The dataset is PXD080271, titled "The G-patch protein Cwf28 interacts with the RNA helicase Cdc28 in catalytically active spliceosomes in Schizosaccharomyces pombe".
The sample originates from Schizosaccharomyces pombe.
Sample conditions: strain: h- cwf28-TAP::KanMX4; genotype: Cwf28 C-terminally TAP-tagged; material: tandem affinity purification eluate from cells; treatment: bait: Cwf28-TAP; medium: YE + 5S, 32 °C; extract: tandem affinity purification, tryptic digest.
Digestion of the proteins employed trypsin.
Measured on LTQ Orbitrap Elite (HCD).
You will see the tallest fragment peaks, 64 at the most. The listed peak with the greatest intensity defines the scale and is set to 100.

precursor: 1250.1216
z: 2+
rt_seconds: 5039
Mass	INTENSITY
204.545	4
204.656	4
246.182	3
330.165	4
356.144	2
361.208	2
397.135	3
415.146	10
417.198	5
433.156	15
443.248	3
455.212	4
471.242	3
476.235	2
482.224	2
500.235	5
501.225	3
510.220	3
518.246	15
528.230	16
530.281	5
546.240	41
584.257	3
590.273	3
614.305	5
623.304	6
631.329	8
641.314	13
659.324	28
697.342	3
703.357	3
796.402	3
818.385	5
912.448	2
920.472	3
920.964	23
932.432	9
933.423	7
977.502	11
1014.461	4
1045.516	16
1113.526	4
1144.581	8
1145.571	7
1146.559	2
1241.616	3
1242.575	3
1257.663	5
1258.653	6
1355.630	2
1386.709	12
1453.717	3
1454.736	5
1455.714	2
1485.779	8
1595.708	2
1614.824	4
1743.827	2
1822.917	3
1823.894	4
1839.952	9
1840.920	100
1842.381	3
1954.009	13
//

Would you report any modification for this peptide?
Yes. Present: deamidation on Q11.

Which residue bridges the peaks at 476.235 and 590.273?
Spacing 114.038 -> asparagine (N), residue mass 114.043.

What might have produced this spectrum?
ESTDILPEEVQ(deam)LVLNDLNDDVK
Est. probability: 0.98
Also possible: none

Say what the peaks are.
1840.920 [y16], 546.240 [b5], 659.324 [b6], 920.964 [y16++], 1045.516 [y9], 528.230 [b5-H2O], 433.156 [b4], 518.246 [a5], 641.314 [b6-H2O], 1954.009 [y17], 1386.709 [y12], 977.502 [y17++], 415.146 [b4-H2O], 932.432 [y8], 631.329 [a6], 1144.581 [y10], 1485.779 [y13], 1257.663 [y11], 1454.736 [b13], 417.198 [STDI internal], 818.385 [y7], 330.165 [TDI internal], 1823.894 [y16-NH3], 1014.461 [b9], 1614.824 [y14], 455.212 [PEEV internal], 1113.526 [b10], 1822.917 [y16-H2O], 584.257 [PEEVQ(deam) internal], 590.273 [y5], 1241.616 [precursor-NH3++], 1242.575 [b11], 443.248 [TDIL internal], 703.357 [y6], 246.182 [y2], 471.242 [EVQ(deam)L internal], 697.342 [PEEVQ(deam)L internal], 356.144 [PEE internal], 361.208 [y3], 912.448 [y16-NH3++], 476.235 [y4]

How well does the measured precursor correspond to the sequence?
The mass error is +0.4 ppm, as the calculated m/z is 1250.1211.

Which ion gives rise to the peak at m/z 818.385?
The peak at m/z 818.385 comes from y7, that is, the last 7 residues (DLNDDVK), charge 1+.

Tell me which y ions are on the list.
y2, y3, y4, y5, y6, y7, y8, y9, y10, y11, y12, y13, y14, y16 and y17.

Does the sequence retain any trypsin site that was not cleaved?
Zero.